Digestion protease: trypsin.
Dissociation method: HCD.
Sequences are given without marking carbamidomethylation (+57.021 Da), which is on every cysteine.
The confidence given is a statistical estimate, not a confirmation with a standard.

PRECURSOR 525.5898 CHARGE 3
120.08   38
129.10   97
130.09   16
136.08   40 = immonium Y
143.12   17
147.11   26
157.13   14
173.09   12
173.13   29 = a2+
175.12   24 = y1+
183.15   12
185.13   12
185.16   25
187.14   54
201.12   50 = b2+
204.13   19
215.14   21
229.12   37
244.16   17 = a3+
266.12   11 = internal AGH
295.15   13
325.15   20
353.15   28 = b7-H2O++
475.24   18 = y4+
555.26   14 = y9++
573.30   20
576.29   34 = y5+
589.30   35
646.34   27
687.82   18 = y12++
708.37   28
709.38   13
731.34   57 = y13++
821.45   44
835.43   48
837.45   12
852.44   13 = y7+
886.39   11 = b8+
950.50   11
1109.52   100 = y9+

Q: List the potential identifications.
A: ISAGHPCYITGWGR
Confidence: confident

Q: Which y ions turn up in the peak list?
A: y1, y4, y5, y7, y9, y12 and y13.

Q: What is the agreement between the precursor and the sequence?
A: Calculated m/z 525.5893 implies an error of +1.0 ppm.

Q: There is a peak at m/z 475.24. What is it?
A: m/z 475.24 is y4+: the last 4 residues (GWGR), charge 1+.

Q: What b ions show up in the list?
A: b2 and b8.